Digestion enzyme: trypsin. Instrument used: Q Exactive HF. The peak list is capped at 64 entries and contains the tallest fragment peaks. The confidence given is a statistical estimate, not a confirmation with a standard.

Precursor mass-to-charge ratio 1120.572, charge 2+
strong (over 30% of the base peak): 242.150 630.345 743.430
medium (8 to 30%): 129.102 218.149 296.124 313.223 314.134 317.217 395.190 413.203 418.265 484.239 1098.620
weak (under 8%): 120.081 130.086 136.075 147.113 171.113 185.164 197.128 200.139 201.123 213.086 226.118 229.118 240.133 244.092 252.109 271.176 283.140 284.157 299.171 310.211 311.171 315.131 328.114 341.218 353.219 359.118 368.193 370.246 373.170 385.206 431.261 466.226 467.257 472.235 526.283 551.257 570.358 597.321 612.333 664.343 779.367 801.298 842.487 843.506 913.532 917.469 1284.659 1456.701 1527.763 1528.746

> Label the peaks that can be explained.
* 129.10 = y1-H2O
* 130.09 = y1-NH3
* 147.11 = y1
* 171.11 = internal GL
* 200.14 = y2-H2O
* 201.12 = y2-NH3
* 213.09 = internal PD
* 218.15 = y2
* 229.12 = internal LD
* 242.15 = b3
* 244.09 = internal DAG
* 296.12 = internal PDT-H2O
* 299.17 = internal QAV
* 310.21 = internal VLP
* 313.22 = a4
* 314.13 = internal PDT
* 315.13 = internal EGQ
* 317.22 = y3
* 341.22 = b4
* 359.12 = internal DAGD
* 373.17 = internal GSLD
* 413.20 = internal PDTV
* 418.27 = y4
* 467.26 = b6-H2O
* 484.24 = internal PDTVA
* 612.33 = y6-H2O
* 630.35 = y6
* 743.43 = y7
* 913.53 = y9
* 1098.62 = y11
* 1527.76 = y16

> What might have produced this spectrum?
1. AGLVGSLDAGDGEGQAVLPDTVAK, probability 99%

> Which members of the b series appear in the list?
b3 and b4.